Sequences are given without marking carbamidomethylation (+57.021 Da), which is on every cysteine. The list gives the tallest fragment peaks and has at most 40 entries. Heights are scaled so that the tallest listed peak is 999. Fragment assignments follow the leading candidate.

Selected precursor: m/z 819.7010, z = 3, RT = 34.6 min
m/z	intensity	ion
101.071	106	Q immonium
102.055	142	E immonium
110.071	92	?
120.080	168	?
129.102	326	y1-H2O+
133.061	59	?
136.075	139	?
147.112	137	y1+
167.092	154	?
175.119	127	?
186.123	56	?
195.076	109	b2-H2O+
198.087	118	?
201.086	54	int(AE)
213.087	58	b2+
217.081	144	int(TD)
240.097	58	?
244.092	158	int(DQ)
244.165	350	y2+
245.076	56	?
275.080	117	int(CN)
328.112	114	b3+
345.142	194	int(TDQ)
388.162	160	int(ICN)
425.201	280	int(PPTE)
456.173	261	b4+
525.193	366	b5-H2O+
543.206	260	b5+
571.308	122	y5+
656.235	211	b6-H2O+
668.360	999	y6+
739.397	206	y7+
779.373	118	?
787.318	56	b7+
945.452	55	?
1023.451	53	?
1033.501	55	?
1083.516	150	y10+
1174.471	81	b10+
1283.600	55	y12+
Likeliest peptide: [Gln->pyro-Glu]-QTDQSMICNLAESEQAPPTEPK
Conf.: near certain
Modified residues: cyclisation to pyroglutamate on the N-terminus
Chemical formula: C101H161N27O40S2
Monoisotopic mass: 2456.0836 Da
Share of listed intensity explained: 80%
Source protein: Amphiphysin (AMPH, P49418)
Taxon: Homo sapiens
Precursor neutral mass: 2456.081 Da

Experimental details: This sample is of Homo sapiens origin. Sample details: run type: fraction series; material: post-mortem brain tissue; clinical group: dementia; fraction: ERLIC fraction 18. Fragmentation was carried out by HCD.